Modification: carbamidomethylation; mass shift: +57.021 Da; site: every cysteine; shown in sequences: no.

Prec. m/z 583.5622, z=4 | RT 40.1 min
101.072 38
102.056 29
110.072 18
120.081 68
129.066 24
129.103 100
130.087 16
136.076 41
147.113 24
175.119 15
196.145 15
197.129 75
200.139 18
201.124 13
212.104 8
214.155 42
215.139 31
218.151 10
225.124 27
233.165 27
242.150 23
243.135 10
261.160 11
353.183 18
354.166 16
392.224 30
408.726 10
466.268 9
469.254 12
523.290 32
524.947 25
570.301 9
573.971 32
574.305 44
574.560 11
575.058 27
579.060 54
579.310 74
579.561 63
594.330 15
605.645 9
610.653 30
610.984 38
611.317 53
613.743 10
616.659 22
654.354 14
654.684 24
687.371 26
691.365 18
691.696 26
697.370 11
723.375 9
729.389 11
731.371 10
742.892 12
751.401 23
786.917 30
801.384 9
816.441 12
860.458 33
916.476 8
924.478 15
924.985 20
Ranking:
- QIEIQFAQGDRKTPNQMKAK - near certain
Modified residues: none | Elemental formula: C100H167N31O31S | Share of listed intensity explained: 67% | Backbone bonds with an ion: 11 of 19 | Organism: Homo sapiens | Measured neutral mass: 2330.220 Da
Marked peaks:
101.072 a1+
102.056 immonium E
120.081 immonium F
129.103 y1-H2O+
130.087 y1-NH3+
147.113 y1+
200.139 y2-H2O+
201.124 y2-NH3+
212.104 int. PN
214.155 a2+
215.139 int. IE-CO
218.151 y2+
225.124 b2-NH3+
242.150 b2+
243.135 int. IE
353.183 b3-H2O+
354.166 b3-NH3+
408.726 y7++
466.268 b4-H2O+
523.290 y9++
524.947 y14+++
573.971 y15+++
574.305 y15+++ M+1
579.060 precursor-H2O++++
579.310 precursor-NH3++++
579.561 precursor-NH3++++ M+1
594.330 b5-H2O+
616.659 y16+++
654.354 y17+++
654.684 y17+++ M+1
687.371 y12++
697.370 y18+++
742.892 y13-NH3++
751.401 y13++
786.917 y14++
816.441 y7+
860.458 y15++
924.478 y16++
924.985 y16++ M+1

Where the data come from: The specimen is from Homo sapiens. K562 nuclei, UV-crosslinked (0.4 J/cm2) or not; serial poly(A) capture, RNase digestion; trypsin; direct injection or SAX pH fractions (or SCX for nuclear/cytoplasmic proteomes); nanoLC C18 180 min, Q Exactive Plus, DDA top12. Proteins were cut into peptides with trypsin. Fragmented by HCD.